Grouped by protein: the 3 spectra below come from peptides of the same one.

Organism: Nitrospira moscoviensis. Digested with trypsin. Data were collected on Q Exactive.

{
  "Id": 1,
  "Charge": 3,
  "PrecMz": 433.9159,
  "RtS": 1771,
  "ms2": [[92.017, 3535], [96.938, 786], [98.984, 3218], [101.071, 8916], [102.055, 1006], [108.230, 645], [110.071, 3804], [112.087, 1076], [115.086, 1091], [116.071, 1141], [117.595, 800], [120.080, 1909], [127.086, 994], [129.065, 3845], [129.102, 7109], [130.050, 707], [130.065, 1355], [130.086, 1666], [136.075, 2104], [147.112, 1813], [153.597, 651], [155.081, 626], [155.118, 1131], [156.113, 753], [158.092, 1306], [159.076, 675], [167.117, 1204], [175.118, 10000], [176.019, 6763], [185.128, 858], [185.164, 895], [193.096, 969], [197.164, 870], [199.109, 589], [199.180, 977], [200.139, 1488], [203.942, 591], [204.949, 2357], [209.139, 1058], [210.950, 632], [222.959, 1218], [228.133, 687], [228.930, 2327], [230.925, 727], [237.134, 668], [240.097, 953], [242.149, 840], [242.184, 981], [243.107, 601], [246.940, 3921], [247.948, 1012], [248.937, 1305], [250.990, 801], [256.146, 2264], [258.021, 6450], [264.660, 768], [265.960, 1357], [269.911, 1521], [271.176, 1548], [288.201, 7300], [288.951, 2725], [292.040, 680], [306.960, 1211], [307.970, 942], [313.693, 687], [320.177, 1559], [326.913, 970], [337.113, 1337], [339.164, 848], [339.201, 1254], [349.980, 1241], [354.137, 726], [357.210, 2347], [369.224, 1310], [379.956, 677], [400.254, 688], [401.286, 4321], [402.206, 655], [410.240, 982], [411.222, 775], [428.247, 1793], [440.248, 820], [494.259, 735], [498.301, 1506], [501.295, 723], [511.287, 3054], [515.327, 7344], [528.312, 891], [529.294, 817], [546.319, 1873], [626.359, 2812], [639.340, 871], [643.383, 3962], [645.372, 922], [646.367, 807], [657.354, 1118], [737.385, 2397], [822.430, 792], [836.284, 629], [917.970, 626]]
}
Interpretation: KLDATQQNLLR
Probability: 0.99
Labelled peaks: 175.12 y1 | 288.20 y2 | 401.29 y3 | 515.33 y4 | 643.38 y5 | 242.18 b2 | 357.21 b3 | 428.25 b4 | 529.29 b5 | 657.35 b6 | 158.09 y1-NH3 | 271.18 y2-NH3 | 498.30 y4-NH3 | 626.36 y5-NH3 | 339.20 b3-H2O | 410.24 b4-H2O | 411.22 b4-NH3 | 511.29 b5-H2O | 256.15 b5-H2O++ | 639.34 b6-H2O | 320.18 b6-H2O++ | 400.25 a4 | 101.07 Q immonium | 112.09 R-NH3 immonium

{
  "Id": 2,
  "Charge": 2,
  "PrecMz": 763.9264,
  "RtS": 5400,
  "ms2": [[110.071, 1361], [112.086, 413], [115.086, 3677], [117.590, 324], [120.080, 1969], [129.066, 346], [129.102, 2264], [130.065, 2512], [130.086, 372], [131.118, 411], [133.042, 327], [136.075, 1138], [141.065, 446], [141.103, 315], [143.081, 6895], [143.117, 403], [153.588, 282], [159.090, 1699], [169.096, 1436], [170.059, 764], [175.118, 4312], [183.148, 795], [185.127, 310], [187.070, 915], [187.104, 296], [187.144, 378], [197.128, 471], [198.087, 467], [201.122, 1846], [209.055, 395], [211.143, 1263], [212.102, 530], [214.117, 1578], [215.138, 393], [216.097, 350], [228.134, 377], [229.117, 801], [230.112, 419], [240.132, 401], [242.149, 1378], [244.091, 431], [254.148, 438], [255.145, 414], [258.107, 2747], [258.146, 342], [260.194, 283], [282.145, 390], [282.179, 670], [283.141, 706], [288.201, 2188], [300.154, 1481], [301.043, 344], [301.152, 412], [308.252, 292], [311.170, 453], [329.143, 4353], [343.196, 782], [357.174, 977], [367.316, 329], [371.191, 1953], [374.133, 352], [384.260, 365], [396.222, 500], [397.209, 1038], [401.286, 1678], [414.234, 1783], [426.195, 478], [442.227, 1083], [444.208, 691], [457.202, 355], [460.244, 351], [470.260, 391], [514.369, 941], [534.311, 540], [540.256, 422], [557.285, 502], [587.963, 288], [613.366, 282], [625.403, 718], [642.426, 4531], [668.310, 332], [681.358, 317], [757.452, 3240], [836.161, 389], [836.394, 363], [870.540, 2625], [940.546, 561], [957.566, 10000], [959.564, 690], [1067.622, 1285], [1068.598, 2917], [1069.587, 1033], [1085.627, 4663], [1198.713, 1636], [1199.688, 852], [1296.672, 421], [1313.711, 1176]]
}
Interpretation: AAADLQSLDQLILR
Probability: 0.99
Labelled peaks: 175.12 y1 | 288.20 y2 | 401.29 y3 | 514.37 y4 | 642.43 y5 | 757.45 y6 | 870.54 y7 | 957.57 y8 | 1085.63 y9 | 1198.71 y10 | 143.08 b2 | 214.12 b3 | 329.14 b4 | 442.23 b5 | 384.26 y3-NH3 | 625.40 y5-NH3 | 940.55 y8-NH3 | 1067.62 y9-H2O | 1068.60 y9-NH3 | 534.31 y9-H2O++ | 115.09 a2 | 414.23 a5 | 187.07 AD internal | 198.09 QS-H2O internal | 201.12 SL internal | 216.10 QS internal | 229.12 DL internal | 242.15 LQ internal | 244.09 DQ internal | 258.11 AAD internal | 300.15 ADL internal | 357.17 DLQ internal | 371.19 AADL internal | 444.21 DLQS internal | 470.26 LDQL internal | 112.09 R-NH3 immonium

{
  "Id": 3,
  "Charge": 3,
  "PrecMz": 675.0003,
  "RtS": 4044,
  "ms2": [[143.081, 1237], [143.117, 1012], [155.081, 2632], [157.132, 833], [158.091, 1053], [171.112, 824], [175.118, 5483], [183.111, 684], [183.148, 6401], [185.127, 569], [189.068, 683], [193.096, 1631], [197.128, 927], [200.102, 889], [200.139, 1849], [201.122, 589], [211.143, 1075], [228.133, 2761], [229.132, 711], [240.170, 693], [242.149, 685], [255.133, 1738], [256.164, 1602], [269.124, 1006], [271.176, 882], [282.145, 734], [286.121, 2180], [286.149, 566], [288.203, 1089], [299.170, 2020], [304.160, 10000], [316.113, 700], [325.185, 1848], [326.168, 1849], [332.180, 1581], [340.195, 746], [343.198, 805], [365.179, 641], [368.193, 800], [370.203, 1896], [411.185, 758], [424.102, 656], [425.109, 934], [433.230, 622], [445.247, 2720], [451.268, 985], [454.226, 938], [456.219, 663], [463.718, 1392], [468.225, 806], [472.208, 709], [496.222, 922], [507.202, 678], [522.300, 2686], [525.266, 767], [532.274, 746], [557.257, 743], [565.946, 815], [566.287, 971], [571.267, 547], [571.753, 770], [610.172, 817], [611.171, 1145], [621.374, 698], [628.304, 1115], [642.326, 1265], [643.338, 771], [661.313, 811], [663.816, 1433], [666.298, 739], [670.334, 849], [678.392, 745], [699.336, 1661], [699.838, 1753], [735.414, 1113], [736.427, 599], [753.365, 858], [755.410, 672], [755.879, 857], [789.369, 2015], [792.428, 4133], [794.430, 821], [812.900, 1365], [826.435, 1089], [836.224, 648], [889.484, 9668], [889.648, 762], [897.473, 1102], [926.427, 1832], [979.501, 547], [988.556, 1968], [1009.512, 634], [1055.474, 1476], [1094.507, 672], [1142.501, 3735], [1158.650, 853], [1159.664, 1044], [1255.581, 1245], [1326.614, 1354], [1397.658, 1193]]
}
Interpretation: MGPINLAAISEHQELDER
Probability: 0.99
Labelled peaks: 175.12 y1 | 304.16 y2 | 532.27 y4 | 661.31 y5 | 789.37 y6 | 926.43 y7 | 463.72 y7++ | 1055.47 y8 | 1142.50 y9 | 571.75 y9++ | 1255.58 y10 | 628.30 y10++ | 1326.61 y11 | 663.82 y11++ | 1397.66 y12 | 699.34 y12++ | 755.88 y13++ | 812.90 y14++ | 189.07 b2 | 286.12 b3 | 158.09 y1-NH3 | 286.15 y2-H2O | 496.22 b5-NH3 | 256.16 LAA internal | 299.17 NLA internal | 325.19 PIN internal | 343.20 AAIS internal | 699.84 y12++ M+1

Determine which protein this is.
Chromosome partition protein Smc (smc, A0A0K2G869).

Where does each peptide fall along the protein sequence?
KLDATQQNLLR (191-201), AAADLQSLDQLILR (479-492), MGPINLAAISEHQELDER (1020-1037).

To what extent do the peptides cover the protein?
Out of 1228 residues, 43; that is 4%.